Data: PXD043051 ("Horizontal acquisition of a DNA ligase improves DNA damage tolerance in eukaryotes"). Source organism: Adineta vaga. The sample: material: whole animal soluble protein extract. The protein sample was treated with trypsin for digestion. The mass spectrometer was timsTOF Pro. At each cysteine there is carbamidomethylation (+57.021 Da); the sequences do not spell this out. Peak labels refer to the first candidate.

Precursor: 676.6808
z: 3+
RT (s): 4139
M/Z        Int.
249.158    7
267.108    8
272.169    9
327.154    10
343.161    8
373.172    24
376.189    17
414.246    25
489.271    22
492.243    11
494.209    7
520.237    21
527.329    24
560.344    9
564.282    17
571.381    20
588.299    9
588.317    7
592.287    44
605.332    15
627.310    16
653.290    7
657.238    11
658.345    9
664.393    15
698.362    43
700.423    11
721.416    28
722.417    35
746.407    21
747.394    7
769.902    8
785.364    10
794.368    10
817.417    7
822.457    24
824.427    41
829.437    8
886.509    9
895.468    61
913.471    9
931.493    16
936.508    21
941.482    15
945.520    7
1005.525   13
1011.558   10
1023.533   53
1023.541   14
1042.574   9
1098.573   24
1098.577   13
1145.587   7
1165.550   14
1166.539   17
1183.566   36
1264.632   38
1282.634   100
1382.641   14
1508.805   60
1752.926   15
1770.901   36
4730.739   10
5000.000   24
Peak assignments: 272.169 (y2) | 373.172 (b4) | 376.189 (internal IDF) | 414.246 (y4) | 489.271 (internal IDFL) | 492.243 (a5) | 520.237 (b5) | 527.329 (y5) | 592.287 (y11(2+)) | 664.393 (y6) | 698.362 (y13(2+)) | 721.416 (y7) | 746.407 (b7) | 822.457 (y8) | 936.508 (y9) | 1023.533 (y10) | 1165.550 (y11-H2O) | 1166.539 (y11-NH3) | 1183.566 (y11) | 1264.632 (y12-H2O) | 1282.634 (y12) | 1508.805 (y14) | 1770.901 (y16)
What it could be:
1. SGIDFLLVCSNTGHIAAPR (confident)
Molecular formula: C88H142N26O27S; Theoretical neutral mass: 2027.0258 Da; Mass error: -2.6 ppm; Matched intensity: 55%; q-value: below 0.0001